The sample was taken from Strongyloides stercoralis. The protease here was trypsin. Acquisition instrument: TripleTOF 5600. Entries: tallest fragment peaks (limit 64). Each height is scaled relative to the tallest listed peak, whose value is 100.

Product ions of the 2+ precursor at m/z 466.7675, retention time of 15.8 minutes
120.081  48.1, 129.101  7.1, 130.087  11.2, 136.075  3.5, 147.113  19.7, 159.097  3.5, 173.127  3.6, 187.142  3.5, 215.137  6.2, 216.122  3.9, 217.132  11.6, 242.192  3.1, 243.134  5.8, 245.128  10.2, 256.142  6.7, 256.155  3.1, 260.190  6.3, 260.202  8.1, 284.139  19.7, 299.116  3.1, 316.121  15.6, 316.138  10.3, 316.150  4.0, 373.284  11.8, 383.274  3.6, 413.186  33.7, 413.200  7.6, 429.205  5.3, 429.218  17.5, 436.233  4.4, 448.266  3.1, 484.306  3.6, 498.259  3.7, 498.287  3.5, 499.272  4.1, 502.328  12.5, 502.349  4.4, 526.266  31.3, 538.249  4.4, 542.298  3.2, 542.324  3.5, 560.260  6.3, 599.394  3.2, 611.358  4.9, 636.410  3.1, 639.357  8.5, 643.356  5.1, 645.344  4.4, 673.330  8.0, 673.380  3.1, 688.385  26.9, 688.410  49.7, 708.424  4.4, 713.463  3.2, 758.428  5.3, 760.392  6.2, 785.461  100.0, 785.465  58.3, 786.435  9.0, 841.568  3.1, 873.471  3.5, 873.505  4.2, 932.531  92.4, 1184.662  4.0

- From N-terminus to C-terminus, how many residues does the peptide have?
  7 residues long.

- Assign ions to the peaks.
  y6	785.461
precursor	932.531
y5	688.410
immonium F	120.081
internal-PWE	413.186
internal-PWEI	526.266
y1	147.113
internal-WEI	429.218
y4	502.328
y3	373.284
a2	217.132
y1-17	130.087
b2	245.128
b6	786.435
internal-PWEII	639.357
y2	260.202
b5	673.330
b3-18	413.200
b4	560.260
a6	758.428
a5	645.344
y4-18	484.306
internal-WEII	542.298

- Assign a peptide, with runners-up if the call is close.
  FPWEIIK - very strong, 99%

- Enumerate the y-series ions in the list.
  y1, y2, y3, y4, y5 and y6.

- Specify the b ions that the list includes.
  b2, b4, b5 and b6.